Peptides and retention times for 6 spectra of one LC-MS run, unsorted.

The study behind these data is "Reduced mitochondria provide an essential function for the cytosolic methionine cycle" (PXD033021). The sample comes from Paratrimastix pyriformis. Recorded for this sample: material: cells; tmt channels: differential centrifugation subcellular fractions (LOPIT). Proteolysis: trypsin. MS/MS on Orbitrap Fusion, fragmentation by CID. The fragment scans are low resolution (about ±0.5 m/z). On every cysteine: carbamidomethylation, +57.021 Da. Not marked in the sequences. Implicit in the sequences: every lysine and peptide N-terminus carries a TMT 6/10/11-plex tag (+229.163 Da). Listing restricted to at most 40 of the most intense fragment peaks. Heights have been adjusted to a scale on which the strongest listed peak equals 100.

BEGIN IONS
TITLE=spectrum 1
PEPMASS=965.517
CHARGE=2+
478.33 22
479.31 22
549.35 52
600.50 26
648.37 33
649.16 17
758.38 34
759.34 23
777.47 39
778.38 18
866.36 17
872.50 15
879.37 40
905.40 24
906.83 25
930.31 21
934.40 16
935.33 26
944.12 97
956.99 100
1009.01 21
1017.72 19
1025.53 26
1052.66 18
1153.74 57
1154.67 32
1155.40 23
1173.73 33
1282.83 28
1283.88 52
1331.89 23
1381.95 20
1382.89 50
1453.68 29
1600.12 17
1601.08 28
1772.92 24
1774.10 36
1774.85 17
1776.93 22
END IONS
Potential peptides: {"TFAVETFFGTPTGGLR": "very high"}
Peak labels: 600.50: y6; 758.38: y8; 905.40: y9; 1052.66: y10; 1153.74: y11; 1282.83: y12; 1381.95: y13; 1600.12: y15; 478.33: b2; 549.35: b3; 648.37: b4; 777.47: b5; 1025.53: b7; 956.99: parent-H2O^2; 778.38: b5+i; 1154.67: y11+i
Eluted at 138.4 min

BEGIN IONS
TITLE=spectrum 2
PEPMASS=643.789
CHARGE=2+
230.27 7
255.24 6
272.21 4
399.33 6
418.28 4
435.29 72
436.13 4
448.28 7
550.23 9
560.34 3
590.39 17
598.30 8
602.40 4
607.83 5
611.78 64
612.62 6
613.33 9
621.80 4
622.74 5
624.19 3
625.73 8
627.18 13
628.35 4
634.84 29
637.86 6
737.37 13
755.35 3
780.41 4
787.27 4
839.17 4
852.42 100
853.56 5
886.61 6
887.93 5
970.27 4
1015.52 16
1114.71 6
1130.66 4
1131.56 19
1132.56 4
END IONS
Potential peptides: {"SMCEDYPR": "very high"}
Peak labels: 272.21: y2; 435.29: y3; 550.23: y4; 448.28: b2; 737.37: b4; 852.42: b5; 1015.52: b6; 255.24: y2-NH3; 418.28: y3-NH3; 590.39: b3-H2O; 634.84: parent-H2O^2; 436.13: y3+i; 853.56: b5+i
Eluted at 55.0 min

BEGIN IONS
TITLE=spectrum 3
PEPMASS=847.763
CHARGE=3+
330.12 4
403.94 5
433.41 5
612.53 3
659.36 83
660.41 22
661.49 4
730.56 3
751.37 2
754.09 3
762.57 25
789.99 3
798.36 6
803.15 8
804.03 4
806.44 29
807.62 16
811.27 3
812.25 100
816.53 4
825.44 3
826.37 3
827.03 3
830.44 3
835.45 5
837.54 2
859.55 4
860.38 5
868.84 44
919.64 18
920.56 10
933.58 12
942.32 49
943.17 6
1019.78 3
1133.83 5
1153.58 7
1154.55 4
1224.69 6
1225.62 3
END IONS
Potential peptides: {"SSVCDDM(ox)IAGNQVLFPEGK": "very high"}
Peak labels: 433.41: y2; 659.36: y4; 806.44: y5; 403.94: y5^2; 919.64: y6; 1153.58: b8; 1224.69: b9; 762.57: b12^2; 812.25: b13^2; 868.84: b14^2; 942.32: b15^2; 859.55: b14-H2O^2; 660.41: y4+i; 807.62: y5+i; 920.56: y6+i; 1154.55: b8+i; 1225.62: b9+i
Eluted at 112.1 min

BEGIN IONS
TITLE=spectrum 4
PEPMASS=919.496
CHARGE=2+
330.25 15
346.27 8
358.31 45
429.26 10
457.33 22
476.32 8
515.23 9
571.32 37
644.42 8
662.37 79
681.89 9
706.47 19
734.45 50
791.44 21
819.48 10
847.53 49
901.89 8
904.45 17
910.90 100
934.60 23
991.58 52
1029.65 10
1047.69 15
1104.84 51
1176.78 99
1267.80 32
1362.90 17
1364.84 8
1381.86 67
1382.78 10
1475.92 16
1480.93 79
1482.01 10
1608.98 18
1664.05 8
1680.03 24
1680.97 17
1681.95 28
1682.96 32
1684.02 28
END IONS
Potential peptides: {"QVNYLSLEWLMGR": "very high"}
Peak labels: 476.32: y4; 662.37: y5; 791.44: y6; 904.45: y7; 991.58: y8; 1104.84: y9; 1267.80: y10; 1381.86: y11; 1480.93: y12; 358.31: b1; 457.33: b2; 571.32: b3; 734.45: b4; 847.53: b5; 934.60: b6; 1047.69: b7; 1176.78: b8; 1362.90: b9; 1475.92: b10; 1664.05: b12; 346.27: y3-NH3; 644.42: y5-H2O; 1364.84: y11-NH3; 1029.65: b7-H2O; 330.25: a1; 429.26: a2; 706.47: a4; 819.48: a5; 910.90: parent-H2O^2; 1382.78: y11+i; 1482.01: y12+i
Eluted at 152.5 min

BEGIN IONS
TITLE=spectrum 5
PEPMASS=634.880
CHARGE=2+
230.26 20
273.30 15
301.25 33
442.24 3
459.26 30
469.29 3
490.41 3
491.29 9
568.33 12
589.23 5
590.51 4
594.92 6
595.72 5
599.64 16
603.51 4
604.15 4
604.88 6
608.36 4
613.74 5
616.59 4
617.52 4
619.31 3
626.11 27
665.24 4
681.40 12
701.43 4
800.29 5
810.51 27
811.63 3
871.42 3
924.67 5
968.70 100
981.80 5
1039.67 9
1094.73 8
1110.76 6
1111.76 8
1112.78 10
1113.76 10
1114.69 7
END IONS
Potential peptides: {"APAVLENGLR": "very high"}
Peak labels: 459.26: y4; 701.43: y6; 800.29: y7; 871.42: y8; 968.70: y9; 301.25: b1; 469.29: b3; 568.33: b4; 681.40: b5; 810.51: b6; 924.67: b7; 981.80: b8; 1094.73: b9; 442.24: y4-NH3; 273.30: a1; 626.11: parent-H2O^2; 811.63: b6+i
Eluted at 85.7 min

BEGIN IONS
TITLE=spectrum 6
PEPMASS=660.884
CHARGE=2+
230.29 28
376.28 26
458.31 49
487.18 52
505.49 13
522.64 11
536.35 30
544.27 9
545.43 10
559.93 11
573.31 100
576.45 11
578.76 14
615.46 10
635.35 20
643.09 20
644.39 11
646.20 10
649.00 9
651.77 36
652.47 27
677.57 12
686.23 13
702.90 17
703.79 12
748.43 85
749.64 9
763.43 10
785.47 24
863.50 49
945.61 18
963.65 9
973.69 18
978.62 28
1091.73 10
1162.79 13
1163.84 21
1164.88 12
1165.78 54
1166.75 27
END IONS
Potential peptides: {"IDDLVCK": "very high"}
Peak labels: 376.28: y1; 536.35: y2; 635.35: y3; 748.43: y4; 863.50: y5; 978.62: y6; 458.31: b2; 573.31: b3; 785.47: b5; 945.61: b6; 545.43: a3; 651.77: parent-H2O^2
Eluted at 99.7 min